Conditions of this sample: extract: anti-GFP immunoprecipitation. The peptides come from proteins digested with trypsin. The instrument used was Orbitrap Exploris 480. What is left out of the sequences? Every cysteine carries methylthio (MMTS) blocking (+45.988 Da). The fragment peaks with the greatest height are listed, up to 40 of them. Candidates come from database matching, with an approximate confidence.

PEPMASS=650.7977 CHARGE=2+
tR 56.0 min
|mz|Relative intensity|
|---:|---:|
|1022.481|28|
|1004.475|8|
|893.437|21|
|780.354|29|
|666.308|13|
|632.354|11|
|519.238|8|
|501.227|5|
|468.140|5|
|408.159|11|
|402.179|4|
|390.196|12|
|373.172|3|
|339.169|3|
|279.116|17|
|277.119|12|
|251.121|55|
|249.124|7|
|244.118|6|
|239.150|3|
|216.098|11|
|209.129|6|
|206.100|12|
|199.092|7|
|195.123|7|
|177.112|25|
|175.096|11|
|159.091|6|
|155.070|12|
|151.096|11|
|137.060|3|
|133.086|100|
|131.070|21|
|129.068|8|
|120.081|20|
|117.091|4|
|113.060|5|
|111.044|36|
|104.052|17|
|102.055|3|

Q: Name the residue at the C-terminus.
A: Lysine [K].

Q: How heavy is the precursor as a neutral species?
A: Evaluating 2 × (m/z − 1.00728) gives 1299.581 Da.

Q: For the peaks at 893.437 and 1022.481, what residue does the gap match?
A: Difference 129.044, in line with glutamate (E) (residue mass 129.043).

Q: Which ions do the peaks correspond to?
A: 251.121 [a2+], 780.354 [y6+], 1022.481 [y8+], 893.437 [y7+], 120.081 [immonium F], 279.116 [b2+], 104.052 [immonium M], 666.308 [y5+], 390.196 [y3+], 277.119 [internal FE], 408.159 [b3+], 1004.475 [y8-H2O+], 519.238 [y4+], 249.124 [internal FE-CO], 501.227 [y4-H2O+], 373.172 [y3-NH3+], 102.055 [immonium E]

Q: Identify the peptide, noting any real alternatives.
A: MFEINFENEK
Assignment confidence: 0.99
Alternatives: -